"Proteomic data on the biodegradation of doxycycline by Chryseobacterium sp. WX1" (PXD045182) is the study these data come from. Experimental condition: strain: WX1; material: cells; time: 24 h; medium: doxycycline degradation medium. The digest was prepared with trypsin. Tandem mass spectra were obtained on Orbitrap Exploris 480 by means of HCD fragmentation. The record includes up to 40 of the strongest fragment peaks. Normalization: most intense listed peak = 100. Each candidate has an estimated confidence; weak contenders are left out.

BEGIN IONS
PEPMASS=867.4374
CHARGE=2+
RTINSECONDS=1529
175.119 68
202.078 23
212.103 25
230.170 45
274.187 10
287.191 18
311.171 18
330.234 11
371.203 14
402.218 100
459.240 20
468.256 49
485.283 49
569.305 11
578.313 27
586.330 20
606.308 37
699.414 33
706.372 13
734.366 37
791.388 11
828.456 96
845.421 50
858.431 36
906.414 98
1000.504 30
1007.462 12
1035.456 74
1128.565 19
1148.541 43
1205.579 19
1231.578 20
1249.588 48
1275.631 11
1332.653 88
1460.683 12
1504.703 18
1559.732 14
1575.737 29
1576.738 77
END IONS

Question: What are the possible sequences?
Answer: (tmt)-GDGFQGDEITPNVR
How sure: almost certain, 99%
Runners-up: none found

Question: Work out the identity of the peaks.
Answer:
y1 +R: 175.119
y2 +V: 274.187
y4 +PN: 485.283
y5 +T: 586.330
y6 +I: 699.414
y7 +E: 828.456
y9 +GD: 1000.504
y10 +Q: 1128.565
y11 +F: 1275.631
y12 +G: 1332.653
b1 +(tmt)-G: 287.191
b2 +D: 402.218
b3 +G: 459.240
b4 +F: 606.308
b5 +Q: 734.366
b6 +G: 791.388
b7 +D: 906.414
b8 +E: 1035.456
b9 +I: 1148.541
b10 +T: 1249.588
b12 +PN: 1460.683
y3-NH3: 371.203
y4-NH3: 468.256
y5-NH3: 569.305
b10-H2O: 1231.578
a4: 578.313
a5: 706.372
a8: 1007.462
p-H2O++: 858.431
int. PN: 212.103
int. PNV: 311.171
tag ion: 230.170

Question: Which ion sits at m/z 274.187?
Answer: Peak at m/z 274.187, assigned y2: the last 2 residues (VR), charge 1+.